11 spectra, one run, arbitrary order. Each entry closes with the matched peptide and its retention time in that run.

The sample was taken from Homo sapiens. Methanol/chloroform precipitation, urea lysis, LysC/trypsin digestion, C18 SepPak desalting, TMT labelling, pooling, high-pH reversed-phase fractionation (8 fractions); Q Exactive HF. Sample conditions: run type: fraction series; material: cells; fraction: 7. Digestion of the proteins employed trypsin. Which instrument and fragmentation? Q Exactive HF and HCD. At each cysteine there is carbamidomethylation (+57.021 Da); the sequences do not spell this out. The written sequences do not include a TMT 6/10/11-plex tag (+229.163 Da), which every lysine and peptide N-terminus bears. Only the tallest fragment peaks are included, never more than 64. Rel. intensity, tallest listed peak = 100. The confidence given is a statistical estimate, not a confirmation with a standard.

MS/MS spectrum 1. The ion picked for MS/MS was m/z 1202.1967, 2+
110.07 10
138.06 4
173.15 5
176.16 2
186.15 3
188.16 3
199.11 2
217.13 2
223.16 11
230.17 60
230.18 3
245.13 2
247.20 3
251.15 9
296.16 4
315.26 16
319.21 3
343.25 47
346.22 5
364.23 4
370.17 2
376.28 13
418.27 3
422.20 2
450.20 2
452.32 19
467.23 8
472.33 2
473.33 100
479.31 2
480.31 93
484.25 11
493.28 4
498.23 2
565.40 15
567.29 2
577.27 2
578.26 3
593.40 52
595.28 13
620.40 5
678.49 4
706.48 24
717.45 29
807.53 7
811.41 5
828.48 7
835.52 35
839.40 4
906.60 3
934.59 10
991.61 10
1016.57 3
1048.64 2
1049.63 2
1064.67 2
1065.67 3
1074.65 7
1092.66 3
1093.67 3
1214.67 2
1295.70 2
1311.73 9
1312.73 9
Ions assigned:
473.33 → y2
480.31 → b2
230.17 → whole tag
593.40 → b3
343.25 → b1
835.52 → b5
717.45 → y4
706.48 → b4
452.32 → a2
315.26 → a1
565.40 → a3
376.28 → y1
595.28 → internal PPTGNQ
223.16 → internal HI-CO
110.07 → immonium H
991.61 → b7
934.59 → b6
251.15 → internal HI
1312.73 → y10 M+1
1311.73 → y10
467.23 → internal PPTGN
807.53 → a5
828.48 → y5-NH3
1074.65 → b8-H2O
620.40 → y3
296.16 → internal TPP
493.28 → internal HIIE
364.23 → internal HII
678.49 → a4
1093.67 → b8 M+1
906.60 → a6
1092.66 → b8
1016.57 → y7
1065.67 → a8 M+1
1064.67 → a8
498.23 → internal PTGNQ
245.13 → internal PF
1214.67 → y9
217.13 → internal PF-CO
370.17 → internal PTGN
199.11 → internal TP
Possible identities:
  LHIIEVGTPPTGNQPFPK [99%]
Recorded at 95.2 min

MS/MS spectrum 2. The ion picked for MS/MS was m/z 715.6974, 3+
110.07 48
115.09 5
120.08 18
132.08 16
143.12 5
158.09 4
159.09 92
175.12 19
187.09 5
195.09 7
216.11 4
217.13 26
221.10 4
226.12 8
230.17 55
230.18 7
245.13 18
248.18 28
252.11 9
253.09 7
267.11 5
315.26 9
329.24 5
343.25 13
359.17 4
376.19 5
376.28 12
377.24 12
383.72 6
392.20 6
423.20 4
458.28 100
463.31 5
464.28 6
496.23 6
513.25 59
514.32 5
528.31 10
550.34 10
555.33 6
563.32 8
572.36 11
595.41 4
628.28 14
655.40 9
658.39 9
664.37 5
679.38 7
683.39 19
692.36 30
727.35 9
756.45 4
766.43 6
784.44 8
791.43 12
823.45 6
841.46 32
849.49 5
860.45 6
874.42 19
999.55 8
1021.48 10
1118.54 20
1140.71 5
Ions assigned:
458.28 → b2
159.09 → immonium W
513.25 → y4
230.17 → whole tag
110.07 → immonium H
841.46 → b6
217.13 → internal PF-CO
1118.54 → y9
175.12 → y1
874.42 → y7
683.39 → b4
245.13 → internal PF
120.08 → immonium F
628.28 → y5
343.25 → b1
1021.48 → y8
727.35 → y6
252.11 → internal HN
315.26 → a1
655.40 → a4
226.12 → internal PQ
784.44 → b5
253.09 → internal DH
392.20 → internal PFF
766.43 → b5-H2O
496.23 → y4-NH3
823.45 → b6-H2O
555.33 → b3
376.19 → y3
756.45 → a5
359.17 → y3-NH3
158.09 → y1-NH3
Possible identities:
  IDPQTGWPFFVDHNSR [99%]
Recorded at 105.5 min

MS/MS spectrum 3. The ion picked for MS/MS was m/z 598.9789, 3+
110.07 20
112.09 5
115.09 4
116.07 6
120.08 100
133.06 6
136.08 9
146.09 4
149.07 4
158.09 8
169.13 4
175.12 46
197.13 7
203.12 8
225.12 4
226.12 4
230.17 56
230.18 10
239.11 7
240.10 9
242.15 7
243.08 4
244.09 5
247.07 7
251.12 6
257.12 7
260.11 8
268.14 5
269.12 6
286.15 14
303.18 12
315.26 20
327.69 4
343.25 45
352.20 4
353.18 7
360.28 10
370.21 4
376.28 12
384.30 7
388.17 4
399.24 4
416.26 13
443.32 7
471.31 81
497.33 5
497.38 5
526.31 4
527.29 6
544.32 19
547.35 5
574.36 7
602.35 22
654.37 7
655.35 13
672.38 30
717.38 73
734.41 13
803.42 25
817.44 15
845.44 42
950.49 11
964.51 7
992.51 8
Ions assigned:
120.08 → immonium F
471.31 → b2
717.38 → b4
230.17 → whole tag
175.12 → y1
343.25 → b1
845.44 → b5
672.38 → y5
803.42 → y6
602.35 → b3
315.26 → a1
544.32 → y4
817.44 → a5
286.15 → y2-NH3
416.26 → y3
655.35 → y5-NH3
303.18 → y2
950.49 → y7
992.51 → b6
158.09 → y1-NH3
260.11 → internal QM
242.15 → internal QL
247.07 → internal MD
574.36 → a3
443.32 → a2
964.51 → a6
257.12 → internal QQ
527.29 → y4-NH3
244.09 → internal DQ
112.09 → immonium R-NH3
388.17 → internal MQQ
370.21 → internal QQL
399.24 → y3-NH3
526.31 → y4-H2O
Possible identities:
  IQMDQFMQQLQR [99%]
Recorded at 106.3 min

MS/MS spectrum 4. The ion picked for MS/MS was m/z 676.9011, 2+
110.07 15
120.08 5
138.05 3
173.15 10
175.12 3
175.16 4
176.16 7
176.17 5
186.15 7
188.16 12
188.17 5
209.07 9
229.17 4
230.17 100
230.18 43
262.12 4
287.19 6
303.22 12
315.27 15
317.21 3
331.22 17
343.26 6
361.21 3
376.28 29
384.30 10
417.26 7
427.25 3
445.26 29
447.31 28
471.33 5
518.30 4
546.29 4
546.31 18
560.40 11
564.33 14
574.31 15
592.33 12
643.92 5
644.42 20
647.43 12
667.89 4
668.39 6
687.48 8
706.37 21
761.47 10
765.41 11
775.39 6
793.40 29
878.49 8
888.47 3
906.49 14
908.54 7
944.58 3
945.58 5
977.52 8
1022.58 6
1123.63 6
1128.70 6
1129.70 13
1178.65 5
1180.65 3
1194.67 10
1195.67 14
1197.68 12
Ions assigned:
230.17 → whole tag
376.28 → y1
445.26 → b2
793.40 → b5
447.31 → y2
706.37 → b4
331.22 → b1
564.33 → a3
906.49 → b6
303.22 → a1
647.43 → y4
592.33 → b3
560.40 → y3
765.41 → a5
761.47 → y5
878.49 → a6
977.52 → b7
908.54 → y6
417.26 → a2
1022.58 → y7
775.39 → b5-H2O
668.39 → parent-NH3++
120.08 → immonium F
667.89 → parent-H2O++
262.12 → internal NF
427.25 → b2-H2O
888.47 → b6-H2O
Possible identities:
  TNFNSIAK [99%]
Recorded at 49.7 min

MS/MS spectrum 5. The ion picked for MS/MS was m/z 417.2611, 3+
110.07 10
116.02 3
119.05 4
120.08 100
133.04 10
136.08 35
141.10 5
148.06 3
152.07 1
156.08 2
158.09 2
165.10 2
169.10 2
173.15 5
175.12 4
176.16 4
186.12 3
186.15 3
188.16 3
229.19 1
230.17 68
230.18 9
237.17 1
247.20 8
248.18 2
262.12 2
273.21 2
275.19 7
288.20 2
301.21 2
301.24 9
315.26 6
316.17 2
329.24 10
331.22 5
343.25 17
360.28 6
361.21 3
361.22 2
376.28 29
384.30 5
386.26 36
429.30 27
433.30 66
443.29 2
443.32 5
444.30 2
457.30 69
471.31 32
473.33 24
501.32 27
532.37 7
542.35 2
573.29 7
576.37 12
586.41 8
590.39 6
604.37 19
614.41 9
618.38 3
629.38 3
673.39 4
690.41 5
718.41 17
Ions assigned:
120.08 → immonium F
457.30 → b3
230.17 → whole tag
433.30 → y2
386.26 → b2
376.28 → y1
429.30 → a3
604.37 → b4
718.41 → b5
576.37 → a4
329.24 → b1
301.24 → a1
532.37 → y3
690.41 → a5
629.38 → y4-NH3
262.12 → internal FN
Possible identities:
  VGAFNVGK [99%]
Recorded at 62.6 min

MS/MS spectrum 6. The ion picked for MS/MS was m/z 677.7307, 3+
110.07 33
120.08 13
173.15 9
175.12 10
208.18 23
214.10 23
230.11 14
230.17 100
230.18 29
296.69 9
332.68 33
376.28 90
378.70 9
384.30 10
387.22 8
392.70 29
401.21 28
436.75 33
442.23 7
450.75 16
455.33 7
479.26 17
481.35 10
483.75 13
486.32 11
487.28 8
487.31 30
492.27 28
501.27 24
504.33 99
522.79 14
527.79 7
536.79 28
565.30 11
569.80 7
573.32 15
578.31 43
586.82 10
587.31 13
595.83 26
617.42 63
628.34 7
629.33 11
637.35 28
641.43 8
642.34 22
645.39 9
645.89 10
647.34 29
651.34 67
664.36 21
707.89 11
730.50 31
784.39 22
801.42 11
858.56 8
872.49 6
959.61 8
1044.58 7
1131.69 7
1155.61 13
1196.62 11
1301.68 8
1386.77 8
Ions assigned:
230.17 → whole tag
504.33 → y2
376.28 → y1
651.34 → b9++
617.42 → y3
578.31 → b8-H2O++
110.07 → immonium H
332.68 → b3++
730.50 → y4
487.31 → y2-NH3
392.70 → b4-NH3++
647.34 → b3-NH3
492.27 → b6-H2O++
401.21 → b4++
536.79 → b7++
501.27 → b6++
642.34 → b9-H2O++
784.39 → b4-NH3
664.36 → b3
450.75 → b5++
230.11 → internal TQ
1155.61 → b8-H2O
587.31 → b8++
486.32 → y2-H2O
801.42 → b4
707.89 → b10++
959.61 → y6
1301.68 → b9
858.56 → y5
527.79 → b7-H2O++
1131.69 → y8
442.23 → b5-NH3++
Possible identities:
  YRDHVTATQLIQK [99%]
Recorded at 44.9 min

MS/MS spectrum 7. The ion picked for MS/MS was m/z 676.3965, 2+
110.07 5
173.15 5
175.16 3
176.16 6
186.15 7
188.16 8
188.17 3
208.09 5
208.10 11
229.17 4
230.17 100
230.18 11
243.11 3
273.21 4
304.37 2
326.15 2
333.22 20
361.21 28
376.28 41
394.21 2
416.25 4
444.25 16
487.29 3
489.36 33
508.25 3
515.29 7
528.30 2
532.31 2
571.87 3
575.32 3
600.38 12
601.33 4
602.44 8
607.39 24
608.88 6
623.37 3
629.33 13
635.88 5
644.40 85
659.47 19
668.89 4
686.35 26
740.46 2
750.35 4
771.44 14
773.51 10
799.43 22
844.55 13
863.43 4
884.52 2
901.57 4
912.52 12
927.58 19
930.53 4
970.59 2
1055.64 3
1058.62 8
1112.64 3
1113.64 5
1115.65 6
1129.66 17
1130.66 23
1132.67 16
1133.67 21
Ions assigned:
230.17 → whole tag
644.40 → parent-CH4SO++
376.28 → y1
489.36 → y2
361.21 → b1
686.35 → b5-CH4SO
799.43 → b6-CH4SO
333.22 → a1
927.58 → y7-CH4SO
659.47 → y4
444.25 → b2-CH4SO
629.33 → b4-CH4SO
844.55 → y6
912.52 → b7-CH4SO
773.51 → y5
602.44 → y3
515.29 → b3-CH4SO
750.35 → b5
863.43 → b6
508.25 → b2
243.11 → internal ANG
Possible identities:
  MM(+15.99)ANGILK [98%]
Recorded at 58.6 min

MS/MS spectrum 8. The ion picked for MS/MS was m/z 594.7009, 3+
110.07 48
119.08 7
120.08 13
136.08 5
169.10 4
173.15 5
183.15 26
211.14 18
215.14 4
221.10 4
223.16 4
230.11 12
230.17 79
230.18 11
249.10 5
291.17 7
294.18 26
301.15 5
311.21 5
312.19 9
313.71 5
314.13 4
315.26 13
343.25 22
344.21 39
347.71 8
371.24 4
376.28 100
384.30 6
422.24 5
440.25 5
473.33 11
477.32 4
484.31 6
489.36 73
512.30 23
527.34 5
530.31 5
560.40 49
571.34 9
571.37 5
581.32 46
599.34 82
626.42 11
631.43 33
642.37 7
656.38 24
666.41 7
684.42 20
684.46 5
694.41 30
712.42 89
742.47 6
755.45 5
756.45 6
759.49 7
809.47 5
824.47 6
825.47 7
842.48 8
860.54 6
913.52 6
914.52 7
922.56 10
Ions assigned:
376.28 → y1
712.42 → b5
599.34 → b4
230.17 → whole tag
489.36 → y2
560.40 → y3
581.32 → b4-H2O
344.21 → b1
631.43 → y4
694.41 → b5-H2O
183.15 → internal LP-CO
294.18 → internal PLT-H2O
512.30 → b3
684.42 → a5
211.14 → internal LP
230.11 → internal TQ
922.56 → b7
312.19 → internal PLT
571.34 → a4
759.49 → y5
860.54 → y6
742.47 → y5-NH3
484.31 → a3
301.15 → internal TQA
440.25 → internal PLTQ
809.47 → b6
215.14 → internal LT
169.10 → internal PA
Possible identities:
  NPASLPLTQAALK [99%]
Recorded at 89.2 min

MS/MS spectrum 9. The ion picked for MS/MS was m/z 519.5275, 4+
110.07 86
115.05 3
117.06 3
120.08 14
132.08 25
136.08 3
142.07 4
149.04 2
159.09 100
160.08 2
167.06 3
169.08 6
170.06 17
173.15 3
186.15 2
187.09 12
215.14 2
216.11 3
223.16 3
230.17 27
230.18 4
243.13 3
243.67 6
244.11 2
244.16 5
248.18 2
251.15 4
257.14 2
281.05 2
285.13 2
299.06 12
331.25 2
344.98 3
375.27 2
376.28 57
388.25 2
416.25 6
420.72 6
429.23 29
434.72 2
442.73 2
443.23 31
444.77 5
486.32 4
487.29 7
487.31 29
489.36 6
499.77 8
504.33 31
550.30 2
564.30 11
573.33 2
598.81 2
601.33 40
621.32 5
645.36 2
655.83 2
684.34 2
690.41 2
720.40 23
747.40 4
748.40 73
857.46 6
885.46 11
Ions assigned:
159.09 → immonium W
110.07 → immonium H
748.40 → b4
376.28 → y1
601.33 → b3
504.33 → y2
443.23 → b5++
487.31 → y2-NH3
230.17 → whole tag
720.40 → a4
120.08 → immonium F
885.46 → b5
564.30 → b7++
499.77 → b6++
487.29 → b2
416.25 → b1
857.46 → a5
244.16 → y2-NH3++
621.32 → b8++
486.32 → y2-H2O
251.15 → internal HL
223.16 → internal HL-CO
216.11 → internal GW-CO
243.13 → internal LE
573.33 → a3
257.14 → internal FH-CO
244.11 → internal GW
655.83 → b9-H2O++
690.41 → y3
684.34 → b10-H2O++
434.72 → b5-NH3++
285.13 → internal FH
388.25 → a1
215.14 → internal LE-CO
Possible identities:
  WANFHLENSGWQK [99%]
Recorded at 88.7 min

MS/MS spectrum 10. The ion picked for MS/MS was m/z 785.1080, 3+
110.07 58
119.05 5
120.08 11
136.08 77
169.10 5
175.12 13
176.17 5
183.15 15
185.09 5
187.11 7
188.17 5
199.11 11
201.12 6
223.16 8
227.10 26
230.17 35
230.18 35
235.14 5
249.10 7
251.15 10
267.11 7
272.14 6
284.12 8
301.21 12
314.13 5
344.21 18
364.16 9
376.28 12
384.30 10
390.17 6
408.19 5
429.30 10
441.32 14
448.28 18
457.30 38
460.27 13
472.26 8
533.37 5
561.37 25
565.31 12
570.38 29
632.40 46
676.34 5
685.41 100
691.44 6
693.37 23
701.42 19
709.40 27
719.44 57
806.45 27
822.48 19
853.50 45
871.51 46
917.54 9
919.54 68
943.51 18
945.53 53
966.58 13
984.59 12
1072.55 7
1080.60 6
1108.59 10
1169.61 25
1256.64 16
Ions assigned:
685.41 → b4
136.08 → immonium Y
110.07 → immonium H
871.51 → b6
853.50 → b6-H2O
457.30 → b2
230.17 → whole tag
570.38 → b3
806.45 → y6
227.10 → internal PE
1169.61 → y9
693.37 → y5
344.21 → b1
943.51 → y7
1256.64 → y10
175.12 → y1
966.58 → b7-H2O
565.31 → y4
984.59 → b7
199.11 → internal PE-CO
251.15 → internal HL
429.30 → a2
364.16 → internal PEH
472.26 → y7++
223.16 → internal HL-CO
267.11 → internal EH
187.11 → internal VS
1072.55 → y8
249.10 → internal EH-H2O
272.14 → y2-NH3
201.12 → internal SL
169.10 → internal VS-H2O
185.09 → internal SP
676.34 → y5-NH3
314.13 → internal SPE
Possible identities:
  NLIDVSLLSPEHLQYLNR [99%]
Recorded at 124.0 min

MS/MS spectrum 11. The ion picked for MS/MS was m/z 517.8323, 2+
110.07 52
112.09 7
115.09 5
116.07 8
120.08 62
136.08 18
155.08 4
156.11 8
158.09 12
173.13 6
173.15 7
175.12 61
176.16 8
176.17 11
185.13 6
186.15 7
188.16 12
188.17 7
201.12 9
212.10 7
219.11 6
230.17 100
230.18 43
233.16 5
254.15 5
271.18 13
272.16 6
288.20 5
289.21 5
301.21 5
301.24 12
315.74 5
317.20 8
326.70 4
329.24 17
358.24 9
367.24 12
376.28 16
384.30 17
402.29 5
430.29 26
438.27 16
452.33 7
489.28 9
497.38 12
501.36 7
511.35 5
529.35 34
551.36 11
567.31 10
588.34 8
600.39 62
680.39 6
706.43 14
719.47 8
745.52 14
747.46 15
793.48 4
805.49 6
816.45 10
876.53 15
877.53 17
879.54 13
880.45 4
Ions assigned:
230.17 → whole tag
120.08 → immonium F
600.39 → b4
175.12 → y1
529.35 → b3
430.29 → b2
329.24 → b1
747.46 → b5
706.43 → y6
271.18 → y2-NH3
158.09 → y1-NH3
301.24 → a1
719.47 → a5
501.36 → a3
112.09 → immonium R-NH3
272.16 → internal TVA
288.20 → y2
511.35 → b3-H2O
254.15 → internal TVA-H2O
402.29 → a2
Possible identities:
  VTVAFIR [99%]
Recorded at 72.9 min